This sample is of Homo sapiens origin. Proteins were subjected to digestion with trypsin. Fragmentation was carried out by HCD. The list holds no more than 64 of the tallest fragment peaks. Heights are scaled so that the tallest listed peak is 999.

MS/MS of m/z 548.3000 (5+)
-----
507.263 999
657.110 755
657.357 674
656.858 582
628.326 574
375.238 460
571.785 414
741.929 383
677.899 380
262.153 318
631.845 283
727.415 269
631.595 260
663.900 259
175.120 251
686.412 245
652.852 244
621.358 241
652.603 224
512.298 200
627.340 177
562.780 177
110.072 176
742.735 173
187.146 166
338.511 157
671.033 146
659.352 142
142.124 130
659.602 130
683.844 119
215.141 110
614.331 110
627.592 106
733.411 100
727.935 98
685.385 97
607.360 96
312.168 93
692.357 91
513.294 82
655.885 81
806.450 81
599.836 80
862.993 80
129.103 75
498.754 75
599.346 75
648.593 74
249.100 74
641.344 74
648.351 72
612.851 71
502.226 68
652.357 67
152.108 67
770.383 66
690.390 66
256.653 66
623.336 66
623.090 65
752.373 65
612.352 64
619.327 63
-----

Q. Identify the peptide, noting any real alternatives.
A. LTQLRDSLRGTLQLESREEHLSR (prob. 90%)

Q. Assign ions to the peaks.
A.
507.263: y8++
628.326: y10++
375.238: y3
571.785: y9++
741.929: b13++
677.899: b12++
262.153: y2
727.415: b6
175.120: y1
621.358: b11++
512.298: y4
562.780: y9-H2O++
110.072: imm. H
742.735: b19+++
187.146: a2
338.511: y8+++
671.033: y17+++
683.844: y11-NH3++
215.141: b2
733.411: b13-NH3++
312.168: y5-H2O++
692.357: y11++
862.993: b15++
498.754: y8-NH3++
641.344: y5
612.851: b11-H2O++ 13C
502.226: ESRE internal
770.383: y6
256.653: y4++
623.336: y5-H2O
752.373: y6-H2O
612.352: b11-H2O++
619.327: y10-H2O++